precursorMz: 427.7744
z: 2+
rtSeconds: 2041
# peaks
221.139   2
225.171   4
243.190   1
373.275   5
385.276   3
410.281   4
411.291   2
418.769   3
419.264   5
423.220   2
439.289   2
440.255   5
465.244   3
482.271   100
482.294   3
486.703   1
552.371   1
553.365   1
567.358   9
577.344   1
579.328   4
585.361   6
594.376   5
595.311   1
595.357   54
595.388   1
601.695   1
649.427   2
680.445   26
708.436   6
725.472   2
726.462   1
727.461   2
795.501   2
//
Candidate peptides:
1. RIPDIIK 85%
Monoisotopic mass: 853.5385 Da
Precursor error: -5.0 ppm
Share of listed intensity explained: 80%
Bonds covered: 4 of 6
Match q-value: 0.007
Measured neutral mass: 853.534 Da
Order not shown by the fragments: R1-I2, P3-D4
Fragment annotation: 482.27: b4; 595.36: b5; 680.45: y6-H2O; 567.36: y5-H2O; 708.44: b6; 585.36: y5; 419.26: precursor-NH3++; 373.28: y3; 418.77: precursor-H2O++; 465.24: b4-NH3; 577.34: b5-H2O

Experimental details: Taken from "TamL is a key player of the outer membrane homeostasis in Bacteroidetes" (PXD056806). Sample source (organism): Flavobacterium johnsoniae. Recorded for this sample: medium: CYE medium. Digestion: trypsin. Measurements were performed with timsTOF Pro as the instrument.